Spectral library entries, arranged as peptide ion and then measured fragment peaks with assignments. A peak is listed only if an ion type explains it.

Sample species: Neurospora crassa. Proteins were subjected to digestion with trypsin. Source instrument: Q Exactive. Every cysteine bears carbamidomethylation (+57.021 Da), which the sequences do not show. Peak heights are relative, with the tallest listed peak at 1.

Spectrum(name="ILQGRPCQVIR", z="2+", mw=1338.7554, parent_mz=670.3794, mz=[101.0720, 112.0880, 158.0930, 175.1200, 185.1650, 199.1810, 213.1600, 227.1760, 242.1510, 271.1770, 288.2040, 355.2350, 386.1510, 386.7120, 477.2550, 485.2190, 515.3340, 568.3600, 661.8750, 755.3910, 772.4150, 911.4930, 925.5080, 953.5010, 968.5120, 1024.5780, 1052.5720, 1096.5699, 1137.6600, 1165.6570, 1209.6550], intensity=[0.26, 0.11, 0.13, 1.00, 0.17, 0.56, 0.14, 0.23, 0.13, 0.10, 0.08, 0.07, 0.07, 0.08, 0.07, 0.07, 0.06, 0.17, 0.11, 0.07, 0.69, 0.07, 0.08, 0.12, 0.34, 0.15, 0.16, 0.28, 0.22, 0.11, 0.08], assignment=["immonium Q", "immonium R-NH3", "y1-NH3", "y1", "int VI-CO", "a2", "int VI", "b2", "int LQ", "y2-NH3", "y2", "b3", "int PCQ", "y6^2", "b8^2", "int PCQV", "y4", "b5", "prec-NH3^2", "y6-NH3", "y6", "y7-NH3", "a8", "b8", "y8-NH3", "a9", "b9", "y9-NH3", "a10", "b10", "y10-NH3"])
Match probability: 99%

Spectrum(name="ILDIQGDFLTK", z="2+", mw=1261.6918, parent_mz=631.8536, mz=[101.0720, 120.0810, 129.1030, 130.0870, 147.1130, 187.1450, 199.1810, 201.1240, 215.1390, 227.1760, 229.1190, 230.1500, 242.1500, 248.1610, 261.1600, 301.1170, 314.2080, 320.1240, 342.2030, 357.1750, 361.2460, 508.3180, 680.3650, 790.4040, 791.3980, 808.4180, 921.5030, 1036.5320, 1149.6030], intensity=[0.10, 0.79, 0.28, 0.13, 0.17, 0.24, 1.00, 0.37, 0.21, 0.31, 0.14, 0.08, 0.09, 0.27, 0.03, 0.15, 0.06, 0.13, 0.50, 0.06, 0.11, 0.23, 0.30, 0.08, 0.23, 0.13, 0.14, 0.28, 0.07], assignment=["immonium Q", "immonium F", "y1-H2O", "y1-NH3", "y1", "int LT-CO", "a2", "int LD-CO", "int LT", "b2", "int LD", "y2-H2O", "int IQ", "y2", "int FL", "int QGD", "a3", "int GDF", "b3", "int DIQ", "y3", "y4", "y6", "y7-H2O", "y7-NH3", "y7", "y8", "y9", "y10"])
Match probability: 99%

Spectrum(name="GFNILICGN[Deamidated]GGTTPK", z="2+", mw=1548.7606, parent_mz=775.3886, mz=[120.0810, 129.1030, 130.0870, 147.1130, 177.1030, 205.0980, 244.1660, 319.1410, 387.2060, 404.2300, 432.2310, 500.2890, 560.3070, 732.3520, 892.3770, 1005.4700, 1118.5580], intensity=[1.00, 0.90, 0.28, 0.49, 0.68, 0.80, 0.38, 0.67, 0.17, 0.22, 0.24, 0.19, 0.39, 0.26, 0.32, 0.33, 0.20], assignment=["immonium F", "y1-H2O", "y1-NH3", "y1", "a2", "b2", "y2", "b3", "int LIC", "a4", "b4", "int ILIC", "y6", "y8", "y9", "y10", "y11"])
Match probability: 95%

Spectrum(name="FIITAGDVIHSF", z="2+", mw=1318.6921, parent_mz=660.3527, mz=[110.0720, 120.0810, 145.0970, 173.0930, 187.1440, 197.1290, 199.1810, 215.1390, 223.1550, 225.0990, 227.1770, 233.1650, 244.0930, 251.1510, 253.1180, 261.1600, 272.1250, 338.1820, 343.1630, 345.1420, 350.2190, 372.1670, 374.2440, 390.1780, 485.2540, 503.2640, 774.3810, 845.4160, 946.4670, 1059.5439], intensity=[0.36, 0.78, 0.02, 0.03, 0.06, 0.06, 0.05, 0.09, 0.03, 0.17, 0.03, 1.00, 0.03, 0.15, 0.03, 0.40, 0.05, 0.04, 0.05, 0.06, 0.03, 0.19, 0.03, 0.34, 0.05, 0.04, 0.04, 0.04, 0.06, 0.03], assignment=["immonium H", "immonium F", "int TA-CO", "int TA", "int IT-CO", "int IT-H2O", "int II-CO", "int IT", "int IH-CO", "int HS", "int II", "a2", "int AGD", "int IH", "y2", "b2", "int GDV", "int IHS", "int AGDV", "int TAGD", "int VIH", "y3-H2O", "b3", "y3", "y4-H2O", "y4", "y7", "y8", "y9", "y10"])
Match probability: 99%

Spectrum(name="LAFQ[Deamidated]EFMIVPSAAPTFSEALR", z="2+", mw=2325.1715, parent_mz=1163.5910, mz=[120.0810, 175.1200, 185.1300, 191.1180, 217.1380, 219.1140, 245.1320, 249.1240, 259.0930, 277.1180, 279.1180, 288.2050, 332.1970, 348.1540, 359.2410, 388.1520, 390.1500, 392.2010, 406.1610, 408.1580, 461.2420, 477.2000, 521.2440, 590.2850, 633.2850, 737.3480, 868.3870, 920.4830, 991.5170, 1062.5430, 1149.5861, 1228.6140, 1229.6250, 1246.6460, 1345.7150, 1458.7990], intensity=[0.23, 0.08, 0.05, 0.05, 0.05, 0.05, 0.02, 0.03, 0.05, 0.17, 0.07, 0.02, 0.06, 0.03, 0.07, 0.08, 0.03, 0.06, 0.20, 0.06, 0.03, 0.02, 0.03, 0.06, 0.02, 0.05, 0.08, 0.12, 0.05, 0.05, 0.05, 0.03, 0.06, 1.00, 0.29, 0.09], assignment=["immonium F", "y1", "b2", "int AF-CO", "int MI-CO", "int AF", "int MI", "int TF", "int Q[Deamidated]E", "int FQ[Deamidated]", "int FM", "y2", "b3", "int AFQ[Deamidated]", "y3", "int FQ[Deamidated]E-H2O", "int EFM-H2O", "int FMI", "int FQ[Deamidated]E", "int EFM", "b4", "int AFQ[Deamidated]E", "int EFMI", "b5", "int PTFSEA", "b6", "b7", "y8", "y9", "y10", "y11", "y12-H2O", "y12-NH3", "y12", "y13", "y14"])
Match probability: 99%